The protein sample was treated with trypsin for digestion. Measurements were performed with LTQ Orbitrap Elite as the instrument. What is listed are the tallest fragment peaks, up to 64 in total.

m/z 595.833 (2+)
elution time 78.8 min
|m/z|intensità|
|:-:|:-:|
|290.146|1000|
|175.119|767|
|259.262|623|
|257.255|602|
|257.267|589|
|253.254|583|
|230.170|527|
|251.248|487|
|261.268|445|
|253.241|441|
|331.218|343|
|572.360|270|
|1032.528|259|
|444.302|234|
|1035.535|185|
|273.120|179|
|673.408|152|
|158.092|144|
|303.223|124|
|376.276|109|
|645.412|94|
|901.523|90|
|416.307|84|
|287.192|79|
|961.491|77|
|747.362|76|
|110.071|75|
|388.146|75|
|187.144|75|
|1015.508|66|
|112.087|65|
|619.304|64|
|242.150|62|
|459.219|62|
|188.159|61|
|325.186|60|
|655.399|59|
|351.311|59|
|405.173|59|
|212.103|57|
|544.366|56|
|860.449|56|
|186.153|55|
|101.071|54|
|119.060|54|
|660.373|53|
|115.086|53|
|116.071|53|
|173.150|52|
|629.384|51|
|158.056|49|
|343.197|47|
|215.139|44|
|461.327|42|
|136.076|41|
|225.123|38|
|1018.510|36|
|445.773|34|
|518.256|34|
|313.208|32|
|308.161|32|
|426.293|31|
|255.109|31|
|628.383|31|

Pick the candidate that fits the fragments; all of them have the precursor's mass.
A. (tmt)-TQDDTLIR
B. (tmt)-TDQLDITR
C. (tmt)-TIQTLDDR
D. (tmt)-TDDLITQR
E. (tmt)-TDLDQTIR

Answer: C

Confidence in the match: very strong, 99%
What each peak is: 101.07 imm(Q); 112.09 imm(R-NH3); 158.09 y1-NH3+; 175.12 y1+; 230.17 intact tag; 273.12 y2-NH3+; 290.15 y2+; 303.22 a1+; 325.19 IQT-H2O internal; 331.22 b1+; 343.20 IQT internal; 388.15 y3-NH3+; 405.17 y3+; 416.31 a2+; 426.29 b2-H2O+; 444.30 b2+; 518.26 y4+; 544.37 a3+; 572.36 b3+; 619.30 y5+; 645.41 a4+; 655.40 b4-H2O+; 673.41 b4+; 747.36 y6+; 860.45 y7+; 901.52 b6+